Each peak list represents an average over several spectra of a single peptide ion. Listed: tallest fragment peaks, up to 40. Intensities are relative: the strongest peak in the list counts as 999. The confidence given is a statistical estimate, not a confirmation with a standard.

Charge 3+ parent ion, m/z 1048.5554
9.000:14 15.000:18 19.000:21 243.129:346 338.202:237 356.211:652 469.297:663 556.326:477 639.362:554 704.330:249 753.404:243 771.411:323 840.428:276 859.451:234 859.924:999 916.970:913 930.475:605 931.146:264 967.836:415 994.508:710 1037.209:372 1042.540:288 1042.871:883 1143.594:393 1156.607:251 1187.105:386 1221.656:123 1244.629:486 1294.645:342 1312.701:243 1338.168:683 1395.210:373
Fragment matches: y(6) 704.330 | y(16)(2+) 859.924 | y(19)(2+) 994.508 | y(22)(2+) 1143.594 | y(23)(2+) 1187.105 | y(25)(2+) 1294.645 | y(26)(2+) 1338.168 | y(28)(3+) 967.836 | b(2) 243.129 | b(3) 356.211 | b(4) 469.297 | b(5) 556.326 | b(7) 771.411 | b(11) 1156.607 | b(13) 1312.701 | b(3)-H2O 338.202 | b(6)-H2O 639.362 | b(7)-H2O 753.404 | b(8)-H2O 840.428 | p-H2O(3+) 1042.540 | p-NH3(3+) 1042.871
Top hit: EIILSTNSGQIGVLPNHAPINTAVDM(ox)GPLR, good
Elemental formula: C136H227N39O44S; Intensity explained: 74%; Protein match: ATP synthase epsilon chain, chloroplastic (atpE, P00835); Residues: 21-50; Taxon: Zea mays; Residues the ladder does not order: E1-I2, T6-N7, G9-I11, G12-V13, P15-V24, D25-R30

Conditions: Species sampled: Zea mays. Fragmented using CID.